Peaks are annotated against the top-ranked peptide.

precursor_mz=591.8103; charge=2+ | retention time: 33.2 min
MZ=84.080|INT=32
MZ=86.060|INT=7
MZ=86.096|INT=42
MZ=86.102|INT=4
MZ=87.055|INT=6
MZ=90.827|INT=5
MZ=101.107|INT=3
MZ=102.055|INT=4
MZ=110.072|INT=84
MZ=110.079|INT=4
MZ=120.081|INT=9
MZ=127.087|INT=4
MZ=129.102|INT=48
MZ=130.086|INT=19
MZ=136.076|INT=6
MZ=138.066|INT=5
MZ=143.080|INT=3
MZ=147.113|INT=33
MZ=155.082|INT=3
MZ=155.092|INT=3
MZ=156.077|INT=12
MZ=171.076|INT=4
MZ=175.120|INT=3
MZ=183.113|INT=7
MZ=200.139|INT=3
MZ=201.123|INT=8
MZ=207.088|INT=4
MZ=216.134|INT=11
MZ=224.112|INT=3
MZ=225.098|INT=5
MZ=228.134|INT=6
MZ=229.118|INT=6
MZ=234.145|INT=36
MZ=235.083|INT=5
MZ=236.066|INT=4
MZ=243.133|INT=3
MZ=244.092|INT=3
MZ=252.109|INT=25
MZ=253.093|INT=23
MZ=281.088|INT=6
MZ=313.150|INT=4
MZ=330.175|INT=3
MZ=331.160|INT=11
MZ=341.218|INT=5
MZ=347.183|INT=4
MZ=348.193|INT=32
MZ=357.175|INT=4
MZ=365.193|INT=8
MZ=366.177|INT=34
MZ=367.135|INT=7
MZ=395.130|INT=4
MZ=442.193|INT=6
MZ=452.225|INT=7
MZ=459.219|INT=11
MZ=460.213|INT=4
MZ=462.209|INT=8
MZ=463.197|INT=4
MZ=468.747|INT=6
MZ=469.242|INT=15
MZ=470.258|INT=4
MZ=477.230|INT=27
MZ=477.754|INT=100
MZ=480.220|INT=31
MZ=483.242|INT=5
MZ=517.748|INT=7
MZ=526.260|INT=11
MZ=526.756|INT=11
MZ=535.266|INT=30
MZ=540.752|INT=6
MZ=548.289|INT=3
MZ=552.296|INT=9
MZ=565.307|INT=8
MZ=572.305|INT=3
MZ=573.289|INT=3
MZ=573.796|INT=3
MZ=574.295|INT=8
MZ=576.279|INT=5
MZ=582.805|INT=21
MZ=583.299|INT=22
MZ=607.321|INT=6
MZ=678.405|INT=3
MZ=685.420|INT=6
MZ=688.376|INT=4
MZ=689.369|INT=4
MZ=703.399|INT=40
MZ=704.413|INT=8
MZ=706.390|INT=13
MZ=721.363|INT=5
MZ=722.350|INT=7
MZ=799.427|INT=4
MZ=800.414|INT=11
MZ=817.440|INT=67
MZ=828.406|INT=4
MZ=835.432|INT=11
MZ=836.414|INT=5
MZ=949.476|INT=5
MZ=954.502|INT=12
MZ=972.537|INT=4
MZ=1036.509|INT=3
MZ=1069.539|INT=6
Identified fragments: y1+ = 147.113; y2+ = 234.145; y4+ = 477.230; y6+ = 703.399; y7+ = 817.440; y8+ = 954.502; y8++ = 477.754; y9++ = 535.266; b2+ = 229.118; b3+ = 366.177; b4+ = 480.220; b6+ = 706.390; b7+ = 835.432; b8+ = 949.476; b9+ = 1036.509; y1-H2O+ = 129.102; y1-NH3+ = 130.086; y2-H2O+ = 216.134; y3-H2O+ = 330.175; y3-NH3+ = 331.160; y4-H2O+ = 459.219; y5-H2O+ = 572.305; y5-NH3+ = 573.289; y7-H2O+ = 799.427; y7-NH3+ = 800.414; y8-H2O++ = 468.747; y8-NH3++ = 469.242; y9-H2O++ = 526.260; y9-NH3++ = 526.756; b4-H2O+ = 462.209; b4-NH3+ = 463.197; b5-NH3+ = 576.279; b6-H2O+ = 688.376; b6-NH3+ = 689.369; a2+ = 201.123; a4+ = 452.225; precursor-H2O++ = 582.805; precursor-NH3++ = 583.299; int. NL-CO = 200.139; int. HN-CO = 224.112; int. DH-CO = 225.098; int. NL = 228.134; int. LE = 243.133; int. EN = 244.092; int. HN = 252.109; int. DH = 253.093; int. NLL = 341.218; int. LEN = 357.175; int. HNL = 365.193; int. DHN = 367.135; int. NLLE = 470.258; immonium K-NH3 = 84.080; immonium L/I = 86.096; immonium N = 87.055; immonium K = 101.107; immonium E = 102.055; immonium H = 110.072
Plausible peptides:
* LDHNLLENSK [near certain, 99%]
PTMs: none
Formula: C50H83N15O18
Error: +1.7 ppm
Matched intensity: 79%
Bonds covered: 8 of 9
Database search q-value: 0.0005
Protein: Lumican (LUM, P51884)
Organism: Homo sapiens

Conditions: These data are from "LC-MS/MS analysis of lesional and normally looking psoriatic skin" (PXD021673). The biological material was derived from Homo sapiens. Experimental condition: material: healthy skin; clinical group: healthy volunteer. Peptides were generated by digestion with trypsin. Fragmentation: HCD; instrument: Q Exactive.